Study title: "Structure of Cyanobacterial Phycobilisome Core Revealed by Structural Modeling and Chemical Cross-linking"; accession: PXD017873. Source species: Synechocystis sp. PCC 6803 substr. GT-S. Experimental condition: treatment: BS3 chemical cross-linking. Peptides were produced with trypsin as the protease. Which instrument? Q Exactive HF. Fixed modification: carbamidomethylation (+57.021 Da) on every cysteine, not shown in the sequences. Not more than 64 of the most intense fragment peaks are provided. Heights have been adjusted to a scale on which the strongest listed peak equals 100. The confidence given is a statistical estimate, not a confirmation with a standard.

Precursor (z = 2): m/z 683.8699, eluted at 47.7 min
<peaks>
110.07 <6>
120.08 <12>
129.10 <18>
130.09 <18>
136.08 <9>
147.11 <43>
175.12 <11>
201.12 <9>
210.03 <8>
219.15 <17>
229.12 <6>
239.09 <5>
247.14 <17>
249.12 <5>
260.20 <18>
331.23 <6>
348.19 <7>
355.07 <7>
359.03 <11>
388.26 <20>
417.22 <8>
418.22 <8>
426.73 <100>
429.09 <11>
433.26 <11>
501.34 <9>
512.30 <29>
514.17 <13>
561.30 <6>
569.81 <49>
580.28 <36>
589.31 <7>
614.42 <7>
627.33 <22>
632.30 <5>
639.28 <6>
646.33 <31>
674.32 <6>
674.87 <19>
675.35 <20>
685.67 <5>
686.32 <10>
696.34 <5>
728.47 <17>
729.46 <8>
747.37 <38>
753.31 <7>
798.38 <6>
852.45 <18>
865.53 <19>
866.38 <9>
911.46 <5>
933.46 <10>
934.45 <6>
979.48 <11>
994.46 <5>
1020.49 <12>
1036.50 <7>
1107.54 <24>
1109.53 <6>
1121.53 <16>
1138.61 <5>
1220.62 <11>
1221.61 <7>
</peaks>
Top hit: LDDGTHNLLGAIK
P(correct): 99%
Molecular formula: C59H99N17O20; Calculated monoisotopic mass: 1365.7252 Da; Precursor error: +0.0 ppm; Explained intensity: 46%; Bond coverage: 11 of 12; Organism: Synechocystis sp.; Measured neutral mass: 1365.725 Da; Residues whose order the peaks leave open: G4-T5
Annotation:
<peaks>
110.07 <6> <imm. H>
120.08 <12> <unassigned>
129.10 <18> <y1-H2O+>
130.09 <18> <y1-NH3+>
136.08 <9> <unassigned>
147.11 <43> <y1+>
175.12 <11> <unassigned>
201.12 <9> <a2+>
210.03 <8> <unassigned>
219.15 <17> <unassigned>
229.12 <6> <b2+>
239.09 <5> <unassigned>
247.14 <17> <unassigned>
249.12 <5> <unassigned>
260.20 <18> <y2+>
331.23 <6> <y3+>
348.19 <7> <unassigned>
355.07 <7> <unassigned>
359.03 <11> <unassigned>
388.26 <20> <y4+>
417.22 <8> <unassigned>
418.22 <8> <unassigned>
426.73 <100> <unassigned>
429.09 <11> <unassigned>
433.26 <11> <y8++>
501.34 <9> <y5+>
512.30 <29> <y10++>
514.17 <13> <unassigned>
561.30 <6> <y11-NH3++>
569.81 <49> <y11++>
580.28 <36> <unassigned>
589.31 <7> <unassigned>
614.42 <7> <y6+>
627.33 <22> <y12++>
632.30 <5> <unassigned>
639.28 <6> <b6+>
646.33 <31> <unassigned>
674.32 <6> <unassigned>
674.87 <19> <p-H2O++>
675.35 <20> <p-NH3++>
685.67 <5> <unassigned>
686.32 <10> <unassigned>
696.34 <5> <unassigned>
728.47 <17> <y7+>
729.46 <8> <unassigned>
747.37 <38> <unassigned>
753.31 <7> <b7+>
798.38 <6> <unassigned>
852.45 <18> <unassigned>
865.53 <19> <y8+>
866.38 <9> <unassigned>
911.46 <5> <unassigned>
933.46 <10> <unassigned>
934.45 <6> <unassigned>
979.48 <11> <b9+>
994.46 <5> <unassigned>
1020.49 <12> <unassigned>
1036.50 <7> <b10+>
1107.54 <24> <b11+>
1109.53 <6> <unassigned>
1121.53 <16> <unassigned>
1138.61 <5> <y11+>
1220.62 <11> <b12+>
1221.61 <7> <unassigned>
</peaks>
Further peaks fit a co-eluting peptide: VFTSWTGGGAAASR, 2+, precursor 684.34. Ions: y1+ (175.12) | b2+ (247.14) | b3+ (348.19) | y7+ (589.31) | y8+ (646.33) | y9+ (747.37) | y10+ (933.46) | y12+ (1121.53)